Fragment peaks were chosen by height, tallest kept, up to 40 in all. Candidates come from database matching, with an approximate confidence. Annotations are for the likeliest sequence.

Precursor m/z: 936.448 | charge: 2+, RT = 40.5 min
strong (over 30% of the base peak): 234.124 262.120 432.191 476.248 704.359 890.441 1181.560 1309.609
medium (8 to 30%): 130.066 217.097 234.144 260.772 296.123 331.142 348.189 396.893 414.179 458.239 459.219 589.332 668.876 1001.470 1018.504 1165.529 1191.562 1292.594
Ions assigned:
| m/z | ion |
|---|---|
| 234.14 | y2 |
| 348.19 | y3 |
| 476.25 | y4 |
| 589.33 | y5 |
| 704.36 | y6 |
| 890.44 | y7 |
| 1018.50 | y8 |
| 1181.56 | y9 |
| 1309.61 | y10 |
| 262.12 | b2 |
| 458.24 | y4-H2O |
| 459.22 | y4-NH3 |
| 1001.47 | y8-NH3 |
| 1292.59 | y10-NH3 |
| 331.14 | b3-H2O |
| 432.19 | b4-H2O |
| 234.12 | a2 |
Putative IDs: {"NFSTLQYQWDLQNSK": "99%"}
PTMs: none; Calculated monoisotopic mass: 1870.8850 Da; Intensity explained: 81%; Bonds covered: 10 of 14

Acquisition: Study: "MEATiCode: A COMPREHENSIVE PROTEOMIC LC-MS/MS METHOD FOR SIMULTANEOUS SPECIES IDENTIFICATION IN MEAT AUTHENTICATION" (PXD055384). The sample: extract: ammonium bicarbonate protein extract, tryptic digest. The proteins underwent trypsin digestion. MS2 spectra: HCD, acquired on Q Exactive.